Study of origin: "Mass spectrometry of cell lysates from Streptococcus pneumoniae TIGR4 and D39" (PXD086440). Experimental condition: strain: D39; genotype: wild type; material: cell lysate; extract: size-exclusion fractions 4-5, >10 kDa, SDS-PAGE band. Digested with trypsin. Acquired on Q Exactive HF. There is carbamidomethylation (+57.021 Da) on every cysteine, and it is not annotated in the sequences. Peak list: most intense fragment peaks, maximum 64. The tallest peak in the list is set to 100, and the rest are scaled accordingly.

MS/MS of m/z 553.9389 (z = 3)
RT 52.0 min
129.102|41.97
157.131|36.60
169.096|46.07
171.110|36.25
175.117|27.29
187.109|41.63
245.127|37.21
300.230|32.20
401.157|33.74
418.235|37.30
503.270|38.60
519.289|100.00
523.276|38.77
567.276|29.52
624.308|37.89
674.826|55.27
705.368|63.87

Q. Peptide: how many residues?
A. Peptide length = 15 residues.

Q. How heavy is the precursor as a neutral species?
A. Evaluating 3 × (m/z − 1.00728) gives 1658.795 Da.

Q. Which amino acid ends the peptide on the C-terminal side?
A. R, arginine.

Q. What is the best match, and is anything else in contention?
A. VDPTDSPDKWTVSGR
Certainty: very high, 99%

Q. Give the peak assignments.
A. 175.117 = y1 | 418.235 = y4 | 519.289 = y5 | 705.368 = y6 | 523.276 = y9 2+ | 624.308 = y11 2+ | 674.826 = y12 2+ | 187.109 = a2